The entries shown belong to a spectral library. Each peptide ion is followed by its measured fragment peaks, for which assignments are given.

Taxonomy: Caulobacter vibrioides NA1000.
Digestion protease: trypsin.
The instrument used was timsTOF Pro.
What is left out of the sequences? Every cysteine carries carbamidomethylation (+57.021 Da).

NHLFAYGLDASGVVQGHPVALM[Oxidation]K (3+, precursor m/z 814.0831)
235.088 / 9.6
252.106 / 46.1 <b(2)>
330.156 / 8.1
347.184 / 16.8 <b(3)-H2O>
348.167 / 20.5 <b(3)-NH3>
365.192 / 37.0 <b(3)>
375.133 / 8.8
407.229 / 12.4 <y(3)>
428.172 / 7.8
443.187 / 10.3
478.270 / 13.0 <y(4)>
509.236 / 7.8
512.249 / 12.1
512.265 / 8.6 <b(4)>
527.243 / 14.3
551.771 / 14.8 <b(10) 2+>
569.298 / 11.8
583.298 / 33.2 <b(5)>
598.238 / 8.1
610.396 / 17.3
634.324 / 25.0
670.356 / 9.1
674.389 / 52.2 <y(6)>
697.345 / 39.2
718.371 / 12.2
722.853 / 10.4 <b(14) 2+>
729.349 / 11.5 <b(6)-NH3>
731.365 / 26.9
746.355 / 19.5 <b(6)>
758.395 / 13.0
764.890 / 10.3
793.423 / 16.6
803.387 / 21.7 <b(7)>
807.411 / 36.5
810.081 / 10.6
816.420 / 69.4
834.438 / 9.2
838.945 / 8.1 <y(17)-H2O 2+>
868.466 / 24.0 <y(8)>
892.448 / 25.8
897.981 / 8.4
904.354 / 8.1
916.426 / 9.3
935.475 / 27.9
964.996 / 28.5 <y(19) 2+>
966.493 / 15.8
981.980 / 7.8
982.007 / 8.2 <b(19) 2+>
996.527 / 21.3 <y(9)>
1095.077 / 20.5 <y(21) 2+>
1095.596 / 75.9 <y(10)>
1105.598 / 16.2
1694.880 / 19.2 <y(17)>
1766.862 / 37.1 <b(17)>
1895.977 / 10.8
1929.976 / 22.7
2013.068 / 11.1
2076.059 / 69.5 <y(20)>
2147.100 / 16.0 <b(21)>
2190.171 / 70.2
2359.216 / 24.6
2407.165 / 21.3
2442.248 / 100.0
2445.312 / 7.8
How sure: firm

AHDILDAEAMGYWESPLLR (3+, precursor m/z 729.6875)
209.106 / 6.2 <b(2)>
211.140 / 6.0
275.101 / 6.2
301.160 / 9.6
316.132 / 12.8
355.179 / 6.4
409.250 / 6.2
418.626 / 6.1
442.239 / 7.5 <y(7)-NH3 2+>
451.246 / 7.9
469.224 / 16.3
482.309 / 8.3
491.231 / 16.0
498.341 / 29.3 <y(4)>
508.220 / 6.2
525.238 / 12.1 <b(10)-H2O 2+>
550.286 / 10.9
566.217 / 6.7
569.900 / 6.1
585.371 / 84.8 <y(5)>
606.240 / 6.1
618.301 / 6.1
619.593 / 6.3
644.279 / 11.6 <b(12) 2+>
646.353 / 6.9
664.325 / 12.7
677.350 / 6.4
696.409 / 8.0 <y(6)-H2O>
714.414 / 100.0 <y(6)>
722.087 / 7.1
725.320 / 7.3
726.084 / 6.8
731.595 / 6.4
735.317 / 6.4
736.360 / 23.0 <b(7)>
774.724 / 6.8
809.406 / 18.3
823.369 / 12.4
865.401 / 48.3 <b(8)>
872.944 / 11.1
872.968 / 9.0
876.088 / 6.1
882.494 / 7.0 <y(7)-H2O>
900.494 / 55.8 <y(7)>
902.494 / 18.6
912.400 / 9.4
936.445 / 69.1 <b(9)>
941.504 / 6.0
952.452 / 10.5
973.947 / 7.6
974.934 / 7.2
1029.489 / 8.4
1039.474 / 6.8
1063.553 / 18.9 <y(8)>
1067.477 / 12.2 <b(10)>
1120.584 / 30.8 <y(9)>
1124.504 / 60.9 <b(11)>
1287.564 / 21.4 <b(12)>
1440.651 / 14.4
1517.774 / 23.9
1744.883 / 19.1
1891.959 / 20.1
2139.020 / 13.9
2189.988 / 29.3
How sure: firm

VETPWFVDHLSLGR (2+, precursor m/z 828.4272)
201.121 / 1.0 <a(2)>
229.113 / 1.6
232.138 / 1.7 <y(2)>
267.099 / 1.5
284.140 / 2.1
286.140 / 1.6
312.154 / 2.3 <b(3)-H2O>
314.176 / 1.1
330.170 / 5.5 <b(3)>
364.204 / 1.2
369.183 / 1.1
383.190 / 1.1
385.694 / 1.3
387.204 / 1.0
429.176 / 1.3
432.255 / 5.4 <y(4)>
433.214 / 1.0
471.235 / 1.7
504.268 / 1.1
504.282 / 1.3
514.242 / 1.1
522.288 / 3.5 <y(9) 2+>
532.252 / 1.5 <int TPWF>
545.341 / 4.6 <y(5)>
585.309 / 2.6
590.278 / 1.2
596.289 / 1.0
615.331 / 2.1 <y(10) 2+>
637.330 / 1.4
644.302 / 1.3
645.303 / 5.1 <int PWFVD>
647.832 / 1.3
655.845 / 1.1
663.851 / 22.7 <y(11) 2+>
667.867 / 1.1
682.400 / 9.0 <y(6)>
690.345 / 1.2
705.872 / 2.1 <y(12)-NH3 2+>
706.394 / 1.4
709.736 / 1.2
714.882 / 6.7
742.355 / 1.1 <b(6)-H2O>
760.373 / 2.8 <b(6)>
764.392 / 1.2
769.899 / 1.6 <y(13)-H2O 2+>
778.780 / 1.1
785.286 / 1.1
797.427 / 8.7 <y(7)>
810.906 / 1.5
896.491 / 5.6 <y(8)>
897.468 / 2.1
1043.565 / 2.5 <y(9)>
1044.560 / 2.9 <y(9) 13C>
1075.852 / 2.1
1117.049 / 1.1
1225.612 / 1.1
1230.635 / 1.3
1326.684 / 3.5 <y(11)>
1327.701 / 28.1
1327.728 / 1.1
1427.739 / 16.5 <y(12)>
1557.804 / 3.2
1637.838 / 5.4
1655.855 / 100.0 <precursor>
How sure: firm